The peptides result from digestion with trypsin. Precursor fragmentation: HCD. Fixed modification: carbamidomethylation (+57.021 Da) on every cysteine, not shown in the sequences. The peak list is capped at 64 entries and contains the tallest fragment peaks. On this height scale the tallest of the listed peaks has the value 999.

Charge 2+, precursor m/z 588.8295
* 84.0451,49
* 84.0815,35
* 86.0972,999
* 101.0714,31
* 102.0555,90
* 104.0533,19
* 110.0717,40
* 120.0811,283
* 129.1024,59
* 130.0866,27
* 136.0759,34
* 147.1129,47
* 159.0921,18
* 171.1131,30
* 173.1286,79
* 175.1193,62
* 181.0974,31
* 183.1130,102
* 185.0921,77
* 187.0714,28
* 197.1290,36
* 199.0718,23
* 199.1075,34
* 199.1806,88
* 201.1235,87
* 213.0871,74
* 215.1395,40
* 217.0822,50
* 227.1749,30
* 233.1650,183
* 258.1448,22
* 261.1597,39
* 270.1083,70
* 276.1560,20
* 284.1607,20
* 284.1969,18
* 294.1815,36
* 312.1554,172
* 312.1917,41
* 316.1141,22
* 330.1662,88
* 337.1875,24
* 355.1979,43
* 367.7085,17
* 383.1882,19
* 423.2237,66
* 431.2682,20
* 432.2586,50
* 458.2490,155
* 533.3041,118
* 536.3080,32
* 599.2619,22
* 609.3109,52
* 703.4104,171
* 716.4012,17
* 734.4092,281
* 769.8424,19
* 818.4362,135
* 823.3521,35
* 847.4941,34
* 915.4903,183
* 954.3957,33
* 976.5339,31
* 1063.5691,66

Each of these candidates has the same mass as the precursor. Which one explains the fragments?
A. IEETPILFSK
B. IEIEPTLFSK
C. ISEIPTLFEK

(C)

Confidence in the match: firm, 99%
Fragment assignments: 84.05 [imm(E-H2O)]; 84.08 [imm(K-NH3)]; 86.10 [imm(L/I)]; 102.06 [imm(E)]; 120.08 [imm(F)]; 129.10 [y(1)-H2O]; 130.09 [y(1)-NH3]; 147.11 [y(1)]; 171.11 [internal PT-CO]; 173.13 [a(2)]; 181.10 [internal PT-H2O]; 183.11 [b(2)-H2O]; 197.13 [internal TL-H2O]; 199.07 [internal SE-H2O]; 199.11 [internal PT]; 201.12 [b(2)]; 215.14 [internal TL]; 217.08 [internal SE]; 258.14 [y(2)-H2O]; 276.16 [y(2)]; 294.18 [internal IPT-H2O]; 312.16 [b(3)-H2O]; 312.19 [internal IPT]; 330.17 [b(3)]; 367.71 [y(6)++]; 423.22 [y(3)]; 536.31 [y(4)]; 716.40 [y(6)-H2O]; 734.41 [y(6)]; 847.49 [y(7)]; 976.53 [y(8)]; 1063.57 [y(9)]
Probable second peptide in the scan: LFPDGLTGLSR, charge 2, m/z 588.33; its peaks: 175.12 [y(1)]; 261.16 [b(2)]; 432.26 [y(4)]; 533.30 [y(5)]; 703.41 [y(7)]; 818.44 [y(8)]; 915.49 [y(9)]